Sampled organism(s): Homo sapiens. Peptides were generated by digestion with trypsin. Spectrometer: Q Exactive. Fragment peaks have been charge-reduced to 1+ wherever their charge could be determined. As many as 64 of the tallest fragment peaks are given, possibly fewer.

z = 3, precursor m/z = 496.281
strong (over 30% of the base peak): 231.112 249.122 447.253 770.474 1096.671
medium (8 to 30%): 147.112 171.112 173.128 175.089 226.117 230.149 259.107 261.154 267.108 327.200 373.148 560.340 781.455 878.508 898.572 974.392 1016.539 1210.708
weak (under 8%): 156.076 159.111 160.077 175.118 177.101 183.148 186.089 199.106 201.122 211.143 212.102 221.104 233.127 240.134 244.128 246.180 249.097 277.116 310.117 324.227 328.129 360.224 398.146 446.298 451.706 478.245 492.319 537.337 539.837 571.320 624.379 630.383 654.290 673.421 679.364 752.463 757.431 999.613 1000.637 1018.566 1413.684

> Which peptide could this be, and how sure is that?
  EFNPTKPLLSVNK	99%

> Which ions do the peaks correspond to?
y1 at 147.112, y2 at 261.154, y3 at 360.224, y4 at 447.253, y5 at 560.340, y6 at 673.421, y7 at 770.474, y8 at 898.572, y9 at 999.613, y10 at 1096.671, y11 at 1210.708, b2 at 277.116, y2-NH3 at 244.128, y7-H2O at 752.463, y10-H2O^2+ at 539.837, b2-H2O at 259.107, b3-H2O at 373.148, a2 at 249.122, internal-PT-CO at 171.112, internal-LS-CO at 173.128, internal-PL-CO at 183.148, internal-PT at 199.106, internal-LS at 201.122, internal-PL at 211.143, internal-NP at 212.102, internal-TK at 230.149, internal-PLL at 324.227, internal-PTK at 327.200, internal-PTKPL at 537.337

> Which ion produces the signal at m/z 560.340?
Peak m/z 560.340 -> y5: the last 5 residues (LSVNK), charge 1+.

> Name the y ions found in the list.
y1, y2, y3, y4, y5, y6, y7, y8, y9, y10 and y11.

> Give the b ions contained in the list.
b2.